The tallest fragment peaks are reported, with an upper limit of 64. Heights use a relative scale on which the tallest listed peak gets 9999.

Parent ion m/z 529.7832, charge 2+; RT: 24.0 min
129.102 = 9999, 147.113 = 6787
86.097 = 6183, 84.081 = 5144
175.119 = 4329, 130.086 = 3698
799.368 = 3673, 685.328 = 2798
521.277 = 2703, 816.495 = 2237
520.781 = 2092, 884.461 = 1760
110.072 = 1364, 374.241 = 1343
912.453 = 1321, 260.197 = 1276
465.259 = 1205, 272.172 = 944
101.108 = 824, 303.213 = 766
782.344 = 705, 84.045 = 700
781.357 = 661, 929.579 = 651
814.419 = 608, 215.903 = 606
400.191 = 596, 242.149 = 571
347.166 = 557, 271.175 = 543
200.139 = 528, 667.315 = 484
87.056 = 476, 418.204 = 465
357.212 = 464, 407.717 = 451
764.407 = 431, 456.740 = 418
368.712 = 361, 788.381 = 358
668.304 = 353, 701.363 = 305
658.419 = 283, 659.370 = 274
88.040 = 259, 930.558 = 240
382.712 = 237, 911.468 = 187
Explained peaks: y1 +K (147.113), y2 +L (260.197), y3 +N (374.241), y6 +GLD (659.370), y8 2+ +NR (465.259), b3 +ENR (400.191), b6 +GLD (685.328), b7 +N (799.368), b8 +L (912.453), y1-H2O (129.102), y1-NH3 (130.086), y3-NH3 (357.212), b6-H2O (667.315), b6-NH3 (668.304), b7-H2O (781.357), b7-NH3 (782.344), a8 (884.461), precursor-H2O 2+ (520.781), precursor-NH3 2+ (521.277), immonium E-H2O (84.045), immonium K-NH3 (84.081), immonium L/I (86.097), immonium N (87.056), immonium D (88.040), immonium K (101.108)
Candidate: ENRGLDNLK
Estimated probability: 0.99
Elemental formula: C43H75N15O16; Theoretical neutral mass: 1057.5516 Da; Share of listed intensity explained: 76%; Backbone bonds with an ion: 5 of 8; From protein: Hexokinase-2 (Hk2, O08528); Protein positions: 847-855

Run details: The sample was prepared from Mus musculus. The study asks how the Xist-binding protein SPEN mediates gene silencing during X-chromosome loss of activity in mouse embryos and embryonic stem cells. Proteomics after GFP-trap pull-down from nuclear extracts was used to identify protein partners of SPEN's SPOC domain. Conditions of this sample: material: nuclear extract; extract: GFP-trap immunoprecipitate. Digestion enzyme: trypsin. The instrument in this experiment was Q Exactive HF-X; ions were fragmented by HCD.